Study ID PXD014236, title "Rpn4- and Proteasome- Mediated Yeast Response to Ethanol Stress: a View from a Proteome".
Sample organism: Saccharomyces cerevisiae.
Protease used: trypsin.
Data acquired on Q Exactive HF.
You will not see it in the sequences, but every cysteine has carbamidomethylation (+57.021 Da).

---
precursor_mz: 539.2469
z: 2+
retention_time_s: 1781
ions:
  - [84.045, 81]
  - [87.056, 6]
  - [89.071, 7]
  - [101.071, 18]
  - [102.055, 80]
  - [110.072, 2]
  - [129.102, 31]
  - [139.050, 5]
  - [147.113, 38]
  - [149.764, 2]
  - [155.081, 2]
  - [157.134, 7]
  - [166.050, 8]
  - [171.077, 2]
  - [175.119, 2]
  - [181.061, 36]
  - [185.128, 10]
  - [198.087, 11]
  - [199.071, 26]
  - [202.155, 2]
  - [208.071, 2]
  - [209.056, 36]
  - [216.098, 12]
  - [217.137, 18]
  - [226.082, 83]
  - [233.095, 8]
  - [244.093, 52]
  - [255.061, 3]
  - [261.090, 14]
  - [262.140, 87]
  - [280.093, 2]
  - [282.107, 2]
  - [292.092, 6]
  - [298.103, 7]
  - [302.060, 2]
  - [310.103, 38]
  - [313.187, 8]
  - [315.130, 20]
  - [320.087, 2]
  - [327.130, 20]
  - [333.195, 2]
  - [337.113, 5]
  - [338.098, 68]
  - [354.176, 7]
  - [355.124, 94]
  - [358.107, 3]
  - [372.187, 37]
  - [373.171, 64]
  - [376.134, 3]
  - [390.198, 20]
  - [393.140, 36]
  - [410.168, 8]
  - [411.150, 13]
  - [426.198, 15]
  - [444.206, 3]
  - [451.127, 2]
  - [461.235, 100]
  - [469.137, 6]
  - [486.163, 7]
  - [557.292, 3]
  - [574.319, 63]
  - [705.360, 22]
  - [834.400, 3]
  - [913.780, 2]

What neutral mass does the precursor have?
Neutral mass = 2 × (m/z − 1.00728) = 1076.479 Da.

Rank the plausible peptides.
ENEMLAQDK
ID confidence: 99%

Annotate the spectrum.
{"461.235": "y4", "355.124": "b3-H2O", "262.140": "y2", "226.082": "b2-H2O", "84.045": "E-H2O immonium", "102.055": "a1", "373.171": "y3-NH3", "574.319": "y5", "244.093": "b2", "147.113": "y1", "372.187": "y3-H2O", "129.102": "y1-H2O", "705.360": "y6", "390.198": "y3", "315.130": "AQD internal", "101.071": "Q immonium", "261.090": "EM internal", "216.098": "a2", "185.128": "LA internal", "313.187": "LAQ internal", "233.095": "EM-CO internal", "157.134": "LA-CO internal", "486.163": "b4-H2O", "87.056": "N immonium", "834.400": "y7", "444.206": "y4-NH3", "557.292": "y5-NH3"}

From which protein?
Heat shock protein homolog SSE1 (SSE1, P32589), residues 554 to 562.

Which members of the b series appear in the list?
b2.